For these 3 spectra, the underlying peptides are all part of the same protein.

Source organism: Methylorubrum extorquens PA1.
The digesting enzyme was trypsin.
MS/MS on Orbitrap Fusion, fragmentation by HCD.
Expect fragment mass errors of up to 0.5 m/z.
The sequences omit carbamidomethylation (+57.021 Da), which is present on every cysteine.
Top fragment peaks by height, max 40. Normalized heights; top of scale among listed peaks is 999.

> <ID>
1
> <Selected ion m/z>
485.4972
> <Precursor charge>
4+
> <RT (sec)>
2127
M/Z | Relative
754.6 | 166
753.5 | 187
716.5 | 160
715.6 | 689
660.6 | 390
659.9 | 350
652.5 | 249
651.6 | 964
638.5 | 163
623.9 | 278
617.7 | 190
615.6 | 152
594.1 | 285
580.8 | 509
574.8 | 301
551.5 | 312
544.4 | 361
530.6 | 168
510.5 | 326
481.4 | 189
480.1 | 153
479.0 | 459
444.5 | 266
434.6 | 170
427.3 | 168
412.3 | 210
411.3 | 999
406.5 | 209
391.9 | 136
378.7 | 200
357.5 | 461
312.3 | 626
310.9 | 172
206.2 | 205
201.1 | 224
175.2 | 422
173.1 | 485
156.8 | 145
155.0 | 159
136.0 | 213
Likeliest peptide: AEYLREHGMVDQVVHR (prob. 99%)
Assignments:
136.0	Imm-Y
156.8	y2++
173.1	a2
175.2	y1
201.1	b2
312.3	y2
411.3	y3
412.3	y3 isotope
479.0	b8++
481.4	prec-H2O++++
510.5	y4
544.4	b9++
594.1	b10++
638.5	y5
651.6	b11++
715.6	b12++
753.5	y6

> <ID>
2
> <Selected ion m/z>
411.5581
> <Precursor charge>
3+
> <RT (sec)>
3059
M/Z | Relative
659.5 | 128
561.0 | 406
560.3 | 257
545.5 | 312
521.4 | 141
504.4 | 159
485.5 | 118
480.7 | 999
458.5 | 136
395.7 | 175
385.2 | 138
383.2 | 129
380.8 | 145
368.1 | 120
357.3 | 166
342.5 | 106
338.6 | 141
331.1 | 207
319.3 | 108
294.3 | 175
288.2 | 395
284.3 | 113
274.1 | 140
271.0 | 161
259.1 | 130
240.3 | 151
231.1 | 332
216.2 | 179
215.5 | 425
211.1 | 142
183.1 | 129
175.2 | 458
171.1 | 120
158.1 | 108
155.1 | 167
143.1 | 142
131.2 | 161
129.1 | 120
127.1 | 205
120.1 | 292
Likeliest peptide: LCGLLMDVRR (prob. 99%)
Assignments:
158.1	y1-NH3
175.2	y1
215.5	y3++
274.1	b2
331.1	b3 or y2
338.6	y5++
480.7	y8++
545.5	y4
560.3	y9++

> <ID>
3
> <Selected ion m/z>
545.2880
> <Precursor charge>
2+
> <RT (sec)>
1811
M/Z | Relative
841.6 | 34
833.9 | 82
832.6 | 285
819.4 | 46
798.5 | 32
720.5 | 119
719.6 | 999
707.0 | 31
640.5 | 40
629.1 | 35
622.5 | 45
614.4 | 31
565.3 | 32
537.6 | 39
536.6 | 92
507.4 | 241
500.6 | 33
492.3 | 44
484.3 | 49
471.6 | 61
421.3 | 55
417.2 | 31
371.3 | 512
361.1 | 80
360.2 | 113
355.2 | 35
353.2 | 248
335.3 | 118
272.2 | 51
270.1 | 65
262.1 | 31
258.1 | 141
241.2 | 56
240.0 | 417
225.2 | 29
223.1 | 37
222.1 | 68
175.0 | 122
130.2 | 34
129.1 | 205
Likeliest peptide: EKLPDGFQR (prob. 99%)
Assignments:
175.0	y1
240.0	b2-H2O
258.1	b2
353.2	b3-H2O
360.2	y6++
371.3	b3
507.4	y4
536.6	prec-H2O++
565.3	b5-H2O
640.5	b6
719.6	y6
720.5	y6 isotope
832.6	y7

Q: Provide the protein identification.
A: Acetyl-coenzyme A carboxylase carboxyl transferase subunit beta (accD, A9VWE8).

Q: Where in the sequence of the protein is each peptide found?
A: EKLPDGFQR (244-252), AEYLREHGMVDQVVHR (253-268), LCGLLMDVRR (278-287).

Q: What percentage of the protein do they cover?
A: The covered part amounts to 35 of 307 residues (11%).